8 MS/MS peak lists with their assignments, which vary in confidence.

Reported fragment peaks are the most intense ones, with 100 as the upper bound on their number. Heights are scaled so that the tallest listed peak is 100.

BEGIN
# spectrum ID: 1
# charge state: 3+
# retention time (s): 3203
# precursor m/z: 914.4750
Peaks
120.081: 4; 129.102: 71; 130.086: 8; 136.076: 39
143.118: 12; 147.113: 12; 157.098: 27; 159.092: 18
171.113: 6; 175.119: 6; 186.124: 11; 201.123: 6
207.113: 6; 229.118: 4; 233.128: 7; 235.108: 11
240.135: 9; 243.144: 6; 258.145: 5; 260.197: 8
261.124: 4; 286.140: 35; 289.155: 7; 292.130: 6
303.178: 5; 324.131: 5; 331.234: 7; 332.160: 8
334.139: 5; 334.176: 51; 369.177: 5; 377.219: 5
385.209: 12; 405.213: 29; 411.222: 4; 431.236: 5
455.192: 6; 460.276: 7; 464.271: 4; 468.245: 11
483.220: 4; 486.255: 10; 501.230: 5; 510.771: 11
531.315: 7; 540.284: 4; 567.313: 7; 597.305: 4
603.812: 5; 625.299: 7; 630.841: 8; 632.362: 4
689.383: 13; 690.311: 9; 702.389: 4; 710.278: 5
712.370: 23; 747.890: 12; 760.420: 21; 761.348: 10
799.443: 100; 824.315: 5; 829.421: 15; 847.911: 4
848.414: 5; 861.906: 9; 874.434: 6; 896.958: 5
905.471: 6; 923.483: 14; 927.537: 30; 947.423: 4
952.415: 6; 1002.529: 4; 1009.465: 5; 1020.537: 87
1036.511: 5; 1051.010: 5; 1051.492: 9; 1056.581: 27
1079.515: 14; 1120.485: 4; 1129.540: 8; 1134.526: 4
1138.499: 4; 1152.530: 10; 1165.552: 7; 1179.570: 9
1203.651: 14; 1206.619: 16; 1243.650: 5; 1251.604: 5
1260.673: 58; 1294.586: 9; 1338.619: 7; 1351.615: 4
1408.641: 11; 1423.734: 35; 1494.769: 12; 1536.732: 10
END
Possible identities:
1. N[Deamidated]LSESLLRGIYAYGFEKPSAIQQR (fairly confident)
Formula: C123H193N33O38
Protein: Eukaryotic initiation factor 4A-I (EIF4A1, P60842)
Species: Homo sapiens
Order taken from the database: N1-L2, S3-I10, S19-I21
Fragment matches: immonium F at 120.081; immonium Y at 136.076; internal GI-28 at 143.118; internal GI at 171.113; y1 at 175.119; a2 at 201.123; internal YA-28 at 207.113; b2 at 229.118; internal YA at 235.108; internal EK-18 at 240.135; internal EK at 258.145; internal AYG at 292.130; y2 at 303.178; internal GFE at 334.139; internal GIY at 334.176; internal FEK at 405.213; y3 at 431.236; internal YAYG at 455.192; y8(2+) at 464.271; y11(2+) at 630.841; y6 at 702.389; y12(2+) at 712.370; y13(2+) at 747.890; y7 at 799.443; y14(2+) at 829.421; y16-18(2+) at 905.471; y8 at 927.537; y9 at 1056.581; y10 at 1203.651; y11-17 at 1243.650; y11 at 1260.673; y12 at 1423.734; y13 at 1494.769

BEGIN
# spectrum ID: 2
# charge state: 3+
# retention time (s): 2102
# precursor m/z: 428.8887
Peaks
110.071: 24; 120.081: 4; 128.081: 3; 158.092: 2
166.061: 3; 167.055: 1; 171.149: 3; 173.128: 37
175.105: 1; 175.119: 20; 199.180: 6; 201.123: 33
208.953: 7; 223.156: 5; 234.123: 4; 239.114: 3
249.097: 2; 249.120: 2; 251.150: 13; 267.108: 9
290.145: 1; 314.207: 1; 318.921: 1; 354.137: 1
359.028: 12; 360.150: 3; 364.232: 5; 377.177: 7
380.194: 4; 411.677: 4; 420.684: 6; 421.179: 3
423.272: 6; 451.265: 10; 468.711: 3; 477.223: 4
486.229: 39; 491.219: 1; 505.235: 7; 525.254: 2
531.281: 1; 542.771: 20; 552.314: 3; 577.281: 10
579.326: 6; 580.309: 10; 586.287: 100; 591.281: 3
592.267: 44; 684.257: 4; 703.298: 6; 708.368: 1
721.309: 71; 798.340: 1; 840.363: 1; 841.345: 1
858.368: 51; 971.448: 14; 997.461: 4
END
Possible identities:
1. ISLLHESQSDR (confident)
Formula: C53H89N17O20
Protein: RING finger protein 11 (RNF11, Q9Y3C5)
Species: Homo sapiens
Order taken from the database: none
Fragment matches: immonium H at 110.071; y1-17 at 158.092; a2 at 173.128; y1 at 175.119; b2 at 201.123; internal LH-28 at 223.156; internal HE-28 at 239.114; internal HE-18 at 249.097; internal LH at 251.150; internal HE at 267.108; y2 at 290.145; b3 at 314.207; internal HES at 354.137; y3-17 at 360.150; internal LLH at 364.232; y3 at 377.177; internal LHE at 380.194; y7-18(2+) at 420.684; y7-17(2+) at 421.179; internal SLLH at 451.265; y8-18(2+) at 477.223; y8(2+) at 486.229; y4 at 505.235; y9(2+) at 542.771; y10-18(2+) at 577.281; y10(2+) at 586.287; y5 at 592.267; y6-18 at 703.298; y6 at 721.309; y7-18 at 840.363; y7-17 at 841.345; y7 at 858.368; y8 at 971.448

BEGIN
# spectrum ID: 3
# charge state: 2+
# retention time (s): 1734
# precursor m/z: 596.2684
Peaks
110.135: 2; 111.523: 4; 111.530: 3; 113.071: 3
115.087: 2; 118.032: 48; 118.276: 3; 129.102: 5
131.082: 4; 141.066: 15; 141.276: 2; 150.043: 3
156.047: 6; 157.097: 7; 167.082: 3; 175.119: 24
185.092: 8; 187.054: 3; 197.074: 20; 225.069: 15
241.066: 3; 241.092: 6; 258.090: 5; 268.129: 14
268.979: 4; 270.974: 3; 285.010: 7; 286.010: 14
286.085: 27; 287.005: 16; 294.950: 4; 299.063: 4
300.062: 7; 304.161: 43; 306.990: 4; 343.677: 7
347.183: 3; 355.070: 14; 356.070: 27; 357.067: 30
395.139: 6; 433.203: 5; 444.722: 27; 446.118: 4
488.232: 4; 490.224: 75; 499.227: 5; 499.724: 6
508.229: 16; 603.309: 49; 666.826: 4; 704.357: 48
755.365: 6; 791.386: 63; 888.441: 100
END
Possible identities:
1. [Acetyl]-TC[Carbamidomethyl]PSTLGEER (confident)
Formula: C47H78N14O20S
Protein: Probable thioesterase PNKD (PNKD, Q8N490)
Species: Homo sapiens
Order taken from the database: T1-C2
Fragment matches: internal PS-28 at 157.097; internal PS-18 at 167.082; y1 at 175.119; internal PS at 185.092; internal C[Carbamidomethyl]P at 258.090; b2-18 at 286.085; y2 at 304.161; y6-18(2+) at 343.677; y3 at 433.203; y8(2+) at 444.722; y4 at 490.224; y5 at 603.309; y6 at 704.357; y7 at 791.386; y8 at 888.441

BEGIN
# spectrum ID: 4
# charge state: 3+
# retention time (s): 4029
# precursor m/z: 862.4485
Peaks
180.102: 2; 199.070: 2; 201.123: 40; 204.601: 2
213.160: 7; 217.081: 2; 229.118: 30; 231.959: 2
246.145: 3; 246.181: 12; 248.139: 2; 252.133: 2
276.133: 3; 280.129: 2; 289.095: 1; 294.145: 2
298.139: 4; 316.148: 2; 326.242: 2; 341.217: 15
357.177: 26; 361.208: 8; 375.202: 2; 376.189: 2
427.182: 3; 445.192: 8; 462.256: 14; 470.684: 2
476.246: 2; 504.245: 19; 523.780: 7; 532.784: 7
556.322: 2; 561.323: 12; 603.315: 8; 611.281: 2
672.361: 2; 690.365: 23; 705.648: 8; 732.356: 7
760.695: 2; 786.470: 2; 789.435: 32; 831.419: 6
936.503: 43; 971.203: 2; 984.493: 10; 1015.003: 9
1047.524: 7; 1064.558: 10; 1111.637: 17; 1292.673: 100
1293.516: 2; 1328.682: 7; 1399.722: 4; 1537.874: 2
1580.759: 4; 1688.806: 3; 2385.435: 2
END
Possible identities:
1. [Acetyl]-GTPRSDTVPSPRDLQFVEVTDVK (fairly confident)
Formula: C112H181N31O39
Protein: Fibronectin (FN1, P02751)
Species: Homo sapiens
Order taken from the database: G1-P3, R4-R12, D13-L14, V22-K23
Fragment matches: internal DT-18 at 199.070; internal TV at 201.123; internal DT at 217.081; internal DL at 229.118; y2 at 246.181; internal QF-28 at 248.139; internal QF at 276.133; b3-18 at 280.129; b3 at 298.139; internal DTV at 316.148; internal DLQ at 357.177; y3 at 361.208; internal QFV at 375.202; internal FVE at 376.189; internal EVTD at 445.192; y4 at 462.256; internal DLQF at 504.245; y9-18(2+) at 523.780; y9(2+) at 532.784; y5 at 561.323; y6-18 at 672.361; y6 at 690.365; y7 at 789.435; y8 at 936.503; y9 at 1064.558; y11 at 1292.673

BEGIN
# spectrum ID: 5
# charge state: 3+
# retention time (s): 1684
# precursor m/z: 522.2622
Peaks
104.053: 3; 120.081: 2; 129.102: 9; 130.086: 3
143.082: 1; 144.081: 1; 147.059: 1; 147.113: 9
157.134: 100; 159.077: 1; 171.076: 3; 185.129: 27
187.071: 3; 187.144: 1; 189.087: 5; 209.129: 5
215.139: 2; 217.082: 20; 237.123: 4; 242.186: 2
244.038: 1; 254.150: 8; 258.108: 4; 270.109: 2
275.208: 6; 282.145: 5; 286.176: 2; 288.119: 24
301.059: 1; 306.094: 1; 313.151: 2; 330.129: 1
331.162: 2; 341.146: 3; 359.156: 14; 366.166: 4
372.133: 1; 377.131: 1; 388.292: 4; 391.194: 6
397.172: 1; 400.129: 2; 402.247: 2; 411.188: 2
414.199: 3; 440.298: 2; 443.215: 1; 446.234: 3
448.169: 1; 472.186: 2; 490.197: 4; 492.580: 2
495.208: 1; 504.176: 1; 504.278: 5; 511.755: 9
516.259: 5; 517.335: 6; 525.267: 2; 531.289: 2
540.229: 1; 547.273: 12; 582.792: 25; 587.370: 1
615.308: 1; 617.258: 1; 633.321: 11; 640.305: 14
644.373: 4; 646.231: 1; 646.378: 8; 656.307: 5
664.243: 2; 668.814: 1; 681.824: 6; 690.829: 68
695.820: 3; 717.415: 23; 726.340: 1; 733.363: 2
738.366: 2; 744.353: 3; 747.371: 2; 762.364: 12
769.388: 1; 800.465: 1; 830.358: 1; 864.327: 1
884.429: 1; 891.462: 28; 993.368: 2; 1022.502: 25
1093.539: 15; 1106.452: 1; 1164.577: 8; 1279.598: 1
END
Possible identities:
1. AITQKMEDMQLQ[Deamidated]K (tentative)
2. AITQ[Deamidated]KMEDMQLQK (doubtful)
3. AITQKMEDMQ[Deamidated]LQK (doubtful)
Fragment matches, taking the likeliest candidate: immonium M at 104.053; y1-18 at 129.102; y1-17 at 130.086; y1 at 147.113; a2 at 157.134; b2 at 185.129; b3 at 286.176; internal EDMQ at 504.176; precursor-18(3+) at 516.259; y10(2+) at 640.305; y11-18(2+) at 681.824; y11(2+) at 690.829; y12-18(2+) at 738.366; y12(2+) at 747.371; y10 at 1279.598

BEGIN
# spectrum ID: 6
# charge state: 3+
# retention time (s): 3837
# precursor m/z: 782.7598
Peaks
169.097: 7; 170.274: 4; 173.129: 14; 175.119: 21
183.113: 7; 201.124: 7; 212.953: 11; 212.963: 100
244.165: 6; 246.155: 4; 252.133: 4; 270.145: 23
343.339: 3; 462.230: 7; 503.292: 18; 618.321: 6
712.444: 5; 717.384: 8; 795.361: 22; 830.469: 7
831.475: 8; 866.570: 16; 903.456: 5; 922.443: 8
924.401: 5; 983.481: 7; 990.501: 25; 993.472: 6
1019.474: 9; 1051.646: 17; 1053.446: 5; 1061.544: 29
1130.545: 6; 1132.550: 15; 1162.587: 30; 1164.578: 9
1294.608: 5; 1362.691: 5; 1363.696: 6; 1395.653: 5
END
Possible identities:
1. QVSRGQKVTSLTAC[Carbamidomethyl]LVDQSLR (fairly confident)
Formula: C97H172N32O33S
Protein: Thy-1 membrane glycoprotein (THY1, P04216)
Species: Homo sapiens
Order taken from the database: Q1-T9, S10-L11, Q18-L20
Fragment matches: y1 at 175.119; y4 at 503.292; y5 at 618.321; y6 at 717.384; y7 at 830.469; y8 at 990.501; y9 at 1061.544; y10 at 1162.587; y12 at 1362.691; y12 iso1 at 1363.696

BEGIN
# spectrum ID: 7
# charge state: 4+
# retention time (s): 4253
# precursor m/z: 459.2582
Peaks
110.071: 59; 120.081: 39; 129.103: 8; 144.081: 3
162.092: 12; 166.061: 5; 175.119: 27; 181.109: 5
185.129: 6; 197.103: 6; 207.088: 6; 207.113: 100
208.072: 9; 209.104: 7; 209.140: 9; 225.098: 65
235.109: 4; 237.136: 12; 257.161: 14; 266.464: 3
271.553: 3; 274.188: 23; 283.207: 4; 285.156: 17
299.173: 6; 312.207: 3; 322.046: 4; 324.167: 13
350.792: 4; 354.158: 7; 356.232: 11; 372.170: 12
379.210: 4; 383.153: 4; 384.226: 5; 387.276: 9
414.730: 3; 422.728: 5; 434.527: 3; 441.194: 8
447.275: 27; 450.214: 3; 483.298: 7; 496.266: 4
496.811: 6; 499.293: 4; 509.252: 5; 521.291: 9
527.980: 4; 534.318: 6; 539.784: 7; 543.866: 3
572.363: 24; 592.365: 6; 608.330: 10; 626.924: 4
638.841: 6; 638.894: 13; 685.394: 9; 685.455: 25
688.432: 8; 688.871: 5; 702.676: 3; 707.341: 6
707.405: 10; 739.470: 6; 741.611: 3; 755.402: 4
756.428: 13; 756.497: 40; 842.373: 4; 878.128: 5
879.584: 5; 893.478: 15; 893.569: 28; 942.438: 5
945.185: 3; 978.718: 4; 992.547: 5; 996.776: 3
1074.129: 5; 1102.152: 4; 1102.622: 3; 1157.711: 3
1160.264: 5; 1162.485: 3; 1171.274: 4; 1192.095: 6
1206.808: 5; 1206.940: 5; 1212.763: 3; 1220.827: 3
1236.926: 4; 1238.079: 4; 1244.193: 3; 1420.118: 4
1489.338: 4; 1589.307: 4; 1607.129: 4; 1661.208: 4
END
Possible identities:
1. SFSHVGAGVVHAINAIVR (fairly confident)
Formula: C82H132N26O22
Protein: Collagen alpha-2(VI) chain (COL6A2, P12110)
Species: Homo sapiens
Order taken from the database: S1-F2, S3-V5, G6-G8, A12-I13
Fragment matches: immonium H at 110.071; immonium F at 120.081; y1 at 175.119; a2 at 207.113; b2 at 235.109; y2-17 at 257.161; y2 at 274.188; internal VGAG at 285.156; internal AIN at 299.173; internal SHV at 324.167; b8(2+) at 372.170; y3 at 387.276; b4-18 at 441.194; y8(2+) at 447.275; y9(2+) at 496.811; b11(2+) at 539.784; y5 at 572.363; y13(2+) at 638.894; b14(2+) at 688.871

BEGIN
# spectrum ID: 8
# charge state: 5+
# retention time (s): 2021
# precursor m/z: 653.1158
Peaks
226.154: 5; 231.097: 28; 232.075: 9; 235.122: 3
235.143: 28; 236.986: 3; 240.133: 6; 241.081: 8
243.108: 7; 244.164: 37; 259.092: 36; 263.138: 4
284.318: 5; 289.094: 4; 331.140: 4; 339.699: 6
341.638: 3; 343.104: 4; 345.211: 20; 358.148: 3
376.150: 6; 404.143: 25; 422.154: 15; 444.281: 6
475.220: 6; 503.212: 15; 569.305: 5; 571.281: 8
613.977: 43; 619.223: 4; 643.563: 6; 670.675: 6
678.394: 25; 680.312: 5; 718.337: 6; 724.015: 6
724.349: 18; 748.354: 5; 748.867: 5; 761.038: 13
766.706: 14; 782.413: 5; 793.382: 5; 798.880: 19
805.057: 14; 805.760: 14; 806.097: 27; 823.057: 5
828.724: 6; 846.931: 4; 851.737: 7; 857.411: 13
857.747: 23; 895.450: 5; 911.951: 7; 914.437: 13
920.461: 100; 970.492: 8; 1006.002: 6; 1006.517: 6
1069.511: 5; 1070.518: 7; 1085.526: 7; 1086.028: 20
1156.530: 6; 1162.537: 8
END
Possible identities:
1. EEYVGLSANQC[Carbamidomethyl]AVPAKDRVDC[Carbamidomethyl]GYPHVTPK with an M+1 precursor (fairly confident)
Formula: C140H218N40O46S2
Protein: Trefoil factor 3 (TFF3, Q07654)
Species: Homo sapiens
Order taken from the database: V4-L6, S7-N9, A12-V13, P14-Y23, P24-H25, P28-K29
Fragment matches: y2-18 at 226.154; a2 at 231.097; internal C[Carbamidomethyl]A at 232.075; internal YV-28 at 235.143; b2-18 at 241.081; internal NQ at 243.108; y2 at 244.164; b2 at 259.092; internal YV at 263.138; internal QC[Carbamidomethyl] at 289.094; internal C[Carbamidomethyl]AV at 331.140; y6(2+) at 339.699; y3 at 345.211; b3-18 at 404.143; b3 at 422.154; y4 at 444.281; b4-18 at 503.212; y16(3+) at 613.977; y18(3+) at 670.675; y6 at 678.394; y19(3+) at 724.015; y19(3+) iso1 at 724.349; y20(3+) at 766.706; y23(3+) at 857.411; y23(3+) iso1 at 857.747; y16-17(2+) at 911.951; y16(2+) at 920.461; y19(2+) at 1085.526; y19(2+) iso1 at 1086.028

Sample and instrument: Organism of origin: Homo sapiens. Precursor fragmentation: HCD.